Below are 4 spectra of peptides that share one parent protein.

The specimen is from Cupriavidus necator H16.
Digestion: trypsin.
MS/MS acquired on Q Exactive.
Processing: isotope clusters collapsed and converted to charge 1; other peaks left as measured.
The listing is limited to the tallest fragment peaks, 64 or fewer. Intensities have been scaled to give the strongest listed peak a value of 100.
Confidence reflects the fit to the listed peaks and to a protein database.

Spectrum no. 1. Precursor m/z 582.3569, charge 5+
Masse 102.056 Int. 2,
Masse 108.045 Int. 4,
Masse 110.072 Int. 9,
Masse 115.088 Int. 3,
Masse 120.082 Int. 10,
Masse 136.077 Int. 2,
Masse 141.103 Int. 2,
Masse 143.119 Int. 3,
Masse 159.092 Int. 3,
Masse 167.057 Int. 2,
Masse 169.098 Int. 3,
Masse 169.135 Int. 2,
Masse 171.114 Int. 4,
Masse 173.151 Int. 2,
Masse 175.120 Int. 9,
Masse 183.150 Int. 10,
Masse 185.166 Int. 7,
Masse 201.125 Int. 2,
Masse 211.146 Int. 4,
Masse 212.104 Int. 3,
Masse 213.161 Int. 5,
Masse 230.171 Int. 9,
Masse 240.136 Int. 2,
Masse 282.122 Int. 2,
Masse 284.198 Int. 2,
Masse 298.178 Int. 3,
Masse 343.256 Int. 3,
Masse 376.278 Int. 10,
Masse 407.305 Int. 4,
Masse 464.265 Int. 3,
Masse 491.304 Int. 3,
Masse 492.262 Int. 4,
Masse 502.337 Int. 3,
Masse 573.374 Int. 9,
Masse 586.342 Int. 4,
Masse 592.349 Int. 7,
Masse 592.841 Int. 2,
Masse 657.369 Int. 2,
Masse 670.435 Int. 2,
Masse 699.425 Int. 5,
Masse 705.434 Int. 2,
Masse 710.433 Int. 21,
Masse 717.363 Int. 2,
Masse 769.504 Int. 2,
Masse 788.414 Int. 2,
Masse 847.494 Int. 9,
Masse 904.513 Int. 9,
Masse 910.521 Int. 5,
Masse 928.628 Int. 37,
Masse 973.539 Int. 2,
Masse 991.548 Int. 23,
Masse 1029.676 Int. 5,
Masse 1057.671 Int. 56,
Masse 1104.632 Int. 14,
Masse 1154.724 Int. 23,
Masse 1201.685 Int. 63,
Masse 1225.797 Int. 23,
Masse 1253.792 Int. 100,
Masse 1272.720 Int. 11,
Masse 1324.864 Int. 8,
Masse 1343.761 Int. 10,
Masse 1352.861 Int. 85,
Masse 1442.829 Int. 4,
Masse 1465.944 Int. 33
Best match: [TMT6plex]-LLK[TMT6plex]DEPVVLVAAPLSGHHATLLR
Posterior probability: 0.99
Fragment ions: 102.056 -> E immonium, 110.072 -> H immonium, 141.103 -> int(AP-CO), 143.119 -> int(VA-CO), 169.098 -> int(AP), 171.114 -> int(VA), 175.120 -> y1, 183.150 -> int(PL-CO), 185.166 -> int(VL-CO), 201.125 -> int(LS), 211.146 -> int(PL), 213.161 -> int(VL), 230.171 -> cleaved tag, 240.136 -> int(AAP), 282.122 -> int(SGH), 284.198 -> int(LVA), 298.178 -> int(PLS), 343.256 -> b1, 407.305 -> b3(2+), 492.262 -> int(PLSGH), 502.337 -> y4, 573.374 -> y5, 710.433 -> y6, 847.494 -> y7, 904.513 -> y8, 928.628 -> b4, 973.539 -> y9-H2O, 991.548 -> y9, 1029.676 -> a5, 1057.671 -> b5, 1104.632 -> y10, 1154.724 -> b6, 1201.685 -> y11, 1225.797 -> a7, 1253.792 -> b7, 1272.720 -> y12, 1324.864 -> a8, 1343.761 -> y13, 1352.861 -> b8, 1442.829 -> y14, 1465.944 -> b9

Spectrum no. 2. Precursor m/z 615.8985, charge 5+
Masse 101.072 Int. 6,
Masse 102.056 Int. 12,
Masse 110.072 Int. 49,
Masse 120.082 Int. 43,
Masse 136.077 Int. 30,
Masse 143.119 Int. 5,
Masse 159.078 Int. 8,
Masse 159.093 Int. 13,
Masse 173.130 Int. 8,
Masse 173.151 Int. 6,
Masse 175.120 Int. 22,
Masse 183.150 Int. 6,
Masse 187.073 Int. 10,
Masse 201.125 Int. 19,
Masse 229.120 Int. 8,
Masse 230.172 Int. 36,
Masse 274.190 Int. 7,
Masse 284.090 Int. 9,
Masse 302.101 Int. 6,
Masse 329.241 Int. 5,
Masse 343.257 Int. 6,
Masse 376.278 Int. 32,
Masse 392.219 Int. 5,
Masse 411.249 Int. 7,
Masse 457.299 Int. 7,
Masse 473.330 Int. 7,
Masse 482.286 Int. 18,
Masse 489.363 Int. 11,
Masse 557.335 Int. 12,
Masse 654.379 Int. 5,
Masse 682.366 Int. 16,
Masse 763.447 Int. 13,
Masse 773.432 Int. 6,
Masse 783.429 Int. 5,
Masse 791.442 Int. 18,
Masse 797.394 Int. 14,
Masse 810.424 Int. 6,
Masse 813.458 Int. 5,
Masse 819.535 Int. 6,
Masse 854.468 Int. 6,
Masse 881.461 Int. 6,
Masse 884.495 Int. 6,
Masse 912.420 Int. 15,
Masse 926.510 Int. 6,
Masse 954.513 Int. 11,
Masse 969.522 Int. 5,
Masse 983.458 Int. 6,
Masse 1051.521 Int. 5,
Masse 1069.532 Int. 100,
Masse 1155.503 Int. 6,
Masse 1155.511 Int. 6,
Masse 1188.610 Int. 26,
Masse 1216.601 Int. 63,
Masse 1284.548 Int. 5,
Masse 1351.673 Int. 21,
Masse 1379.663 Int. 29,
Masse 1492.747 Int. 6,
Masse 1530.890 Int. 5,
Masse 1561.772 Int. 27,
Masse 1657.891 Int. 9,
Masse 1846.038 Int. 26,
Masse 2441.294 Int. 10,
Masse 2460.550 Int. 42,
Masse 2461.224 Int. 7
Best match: [TMT6plex]-HLSSHYDFYLSLVEGDADDAEAHVR
Posterior probability: 0.99
Fragment ions: 102.056 -> E immonium, 110.072 -> H immonium, 120.082 -> F immonium, 136.077 -> Y immonium, 159.078 -> int(EG-CO), 173.130 -> int(LS-CO), 175.120 -> y1, 187.073 -> int(EG), 201.125 -> int(LS), 229.120 -> int(VE), 230.172 -> cleaved tag, 274.190 -> y2, 284.090 -> int(EGD-H2O), 302.101 -> int(EGD), 411.249 -> y3, 482.286 -> y4, 654.379 -> b4, 682.366 -> y6, 763.447 -> a5, 773.432 -> b5-H2O, 791.442 -> b5, 797.394 -> y7, 912.420 -> y8, 926.510 -> a6, 954.513 -> b6, 983.458 -> y9, 1051.521 -> b7-H2O, 1069.532 -> b7, 1155.503 -> y11, 1188.610 -> a8, 1216.601 -> b8, 1284.548 -> y12, 1351.673 -> a9, 1379.663 -> b9, 1492.747 -> b10, 1561.772 -> b11-H2O

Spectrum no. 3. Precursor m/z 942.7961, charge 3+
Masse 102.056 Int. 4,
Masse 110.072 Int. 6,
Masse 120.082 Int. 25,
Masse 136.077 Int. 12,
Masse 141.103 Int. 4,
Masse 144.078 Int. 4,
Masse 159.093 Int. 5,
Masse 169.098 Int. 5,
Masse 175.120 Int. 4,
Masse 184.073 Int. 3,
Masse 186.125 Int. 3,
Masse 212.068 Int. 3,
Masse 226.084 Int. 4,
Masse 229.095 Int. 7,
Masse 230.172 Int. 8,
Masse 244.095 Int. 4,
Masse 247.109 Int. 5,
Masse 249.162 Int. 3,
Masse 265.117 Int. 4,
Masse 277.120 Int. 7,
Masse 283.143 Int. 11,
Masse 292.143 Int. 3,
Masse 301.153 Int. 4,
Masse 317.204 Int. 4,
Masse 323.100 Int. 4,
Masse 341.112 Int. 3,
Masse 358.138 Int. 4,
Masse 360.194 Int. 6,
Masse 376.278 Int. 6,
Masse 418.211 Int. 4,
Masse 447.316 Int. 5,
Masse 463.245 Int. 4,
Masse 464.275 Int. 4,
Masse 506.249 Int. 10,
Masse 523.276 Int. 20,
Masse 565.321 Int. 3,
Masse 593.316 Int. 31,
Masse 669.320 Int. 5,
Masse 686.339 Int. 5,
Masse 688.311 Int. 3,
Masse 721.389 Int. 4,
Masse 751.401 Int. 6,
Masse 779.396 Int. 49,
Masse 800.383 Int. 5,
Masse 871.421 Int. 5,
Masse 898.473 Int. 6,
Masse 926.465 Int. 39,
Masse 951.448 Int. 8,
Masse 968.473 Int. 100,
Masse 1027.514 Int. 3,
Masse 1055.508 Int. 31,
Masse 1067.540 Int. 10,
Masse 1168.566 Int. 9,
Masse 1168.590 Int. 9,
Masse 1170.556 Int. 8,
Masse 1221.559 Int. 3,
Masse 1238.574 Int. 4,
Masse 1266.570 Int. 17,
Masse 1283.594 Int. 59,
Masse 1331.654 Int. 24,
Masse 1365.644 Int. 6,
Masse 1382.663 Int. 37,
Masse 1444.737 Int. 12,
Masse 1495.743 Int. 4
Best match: [TMT6plex]-SFEWFENNVIYTVPANYPGHGR
Posterior probability: 0.99
Fragment ions: 102.056 -> E immonium, 110.072 -> H immonium, 120.082 -> F immonium, 136.077 -> Y immonium, 141.103 -> int(PA-CO), 159.093 -> W immonium, 169.098 -> int(PA), 175.120 -> y1, 226.084 -> int(EN-H2O), 229.095 -> int(NN), 230.172 -> cleaved tag, 244.095 -> int(EN), 247.109 -> int(YT-H2O), 265.117 -> int(YT), 277.120 -> int(FE), 283.143 -> int(PAN), 292.143 -> int(PGH), 317.204 -> b1, 358.138 -> int(ENN), 464.275 -> b2, 506.249 -> y5-NH3, 523.276 -> y5, 565.321 -> a3, 593.316 -> b3, 686.339 -> y6, 751.401 -> a4, 779.396 -> b4, 800.383 -> y7, 871.421 -> y8, 898.473 -> a5, 926.465 -> b5, 951.448 -> y9-NH3, 968.473 -> y9, 1027.514 -> a6, 1055.508 -> b6, 1067.540 -> y10, 1168.590 -> y11, 1266.570 -> b8-NH3, 1283.594 -> b8, 1331.654 -> y12, 1365.644 -> b9-NH3, 1382.663 -> b9, 1444.737 -> y13, 1495.743 -> b10

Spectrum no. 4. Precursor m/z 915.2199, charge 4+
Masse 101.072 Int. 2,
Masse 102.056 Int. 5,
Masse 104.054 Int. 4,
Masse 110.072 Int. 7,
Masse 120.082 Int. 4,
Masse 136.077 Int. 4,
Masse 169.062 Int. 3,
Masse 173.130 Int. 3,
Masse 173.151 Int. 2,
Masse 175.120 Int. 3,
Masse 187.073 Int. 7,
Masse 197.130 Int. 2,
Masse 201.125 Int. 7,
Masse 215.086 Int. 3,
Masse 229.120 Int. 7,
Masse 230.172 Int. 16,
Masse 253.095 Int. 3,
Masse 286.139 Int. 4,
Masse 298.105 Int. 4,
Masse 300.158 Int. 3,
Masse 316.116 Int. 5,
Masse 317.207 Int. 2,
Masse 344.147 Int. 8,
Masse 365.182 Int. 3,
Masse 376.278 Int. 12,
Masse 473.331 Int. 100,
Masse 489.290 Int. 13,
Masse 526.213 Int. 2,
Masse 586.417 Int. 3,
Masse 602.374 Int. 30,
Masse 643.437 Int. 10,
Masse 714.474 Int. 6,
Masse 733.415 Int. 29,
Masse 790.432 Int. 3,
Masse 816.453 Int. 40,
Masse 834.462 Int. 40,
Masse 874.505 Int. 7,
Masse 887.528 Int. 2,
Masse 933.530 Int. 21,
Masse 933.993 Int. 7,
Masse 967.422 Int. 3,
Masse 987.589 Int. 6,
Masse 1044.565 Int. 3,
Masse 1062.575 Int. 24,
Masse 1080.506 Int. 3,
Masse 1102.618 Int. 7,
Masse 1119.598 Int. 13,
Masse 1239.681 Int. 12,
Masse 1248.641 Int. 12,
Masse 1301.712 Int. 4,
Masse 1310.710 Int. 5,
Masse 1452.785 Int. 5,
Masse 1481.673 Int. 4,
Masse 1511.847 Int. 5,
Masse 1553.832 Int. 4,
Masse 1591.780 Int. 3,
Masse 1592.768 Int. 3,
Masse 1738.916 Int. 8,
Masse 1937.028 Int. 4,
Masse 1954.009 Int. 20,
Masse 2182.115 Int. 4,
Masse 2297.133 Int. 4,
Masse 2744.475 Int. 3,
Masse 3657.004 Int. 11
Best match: [TMT6plex]-STALMTVEGELDDISGAGQTAAAHDLC[Carbamidomethyl]AGIPK[TMT6plex]
Posterior probability: 0.99
Fragment ions: 101.072 -> Q immonium, 102.056 -> E immonium, 104.054 -> M immonium, 110.072 -> H immonium, 169.062 -> int(EG-H2O), 173.130 -> int(TV-CO), 187.073 -> int(EG), 201.125 -> int(TV), 229.120 -> int(VE), 230.172 -> cleaved tag, 253.095 -> int(HD), 286.139 -> int(VEG), 298.105 -> int(EGE-H2O), 300.158 -> int(GEL), 316.116 -> int(EGE), 317.207 -> b1, 344.147 -> int(LDD), 376.278 -> y1, 473.331 -> y2, 489.290 -> b3, 526.213 -> int(HDLC[Carbamidomethyl]), 586.417 -> y3, 602.374 -> b4, 643.437 -> y4, 714.474 -> y5, 733.415 -> b5, 816.453 -> b6-H2O, 834.462 -> b6, 874.505 -> y6, 933.530 -> b7, 933.993 -> y17(2+), 987.589 -> y7, 1044.565 -> b8-H2O, 1062.575 -> b8, 1102.618 -> y8, 1119.598 -> b9, 1239.681 -> y9, 1248.641 -> b10, 1310.710 -> y10, 1452.785 -> y12, 1553.832 -> y13, 1591.780 -> b13, 1738.916 -> y15, 1954.009 -> y18, 2182.115 -> y20, 2297.133 -> y21

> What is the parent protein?
Intracellular poly(3-hydroxybutyrate) depolymerase (phaZ1, Q0KCI0).

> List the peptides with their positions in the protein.
LLKDEPVVLVAAPLSGHHATLLR (104-126), SFEWFENNVIYTVPANYPGHGR (231-252), HLSSHYDFYLSLVEGDADDAEAHVR (272-296), STALMTVEGELDDISGAGQTAAAHDLCAGIPK (344-375).

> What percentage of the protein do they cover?
102/419 residues (24%).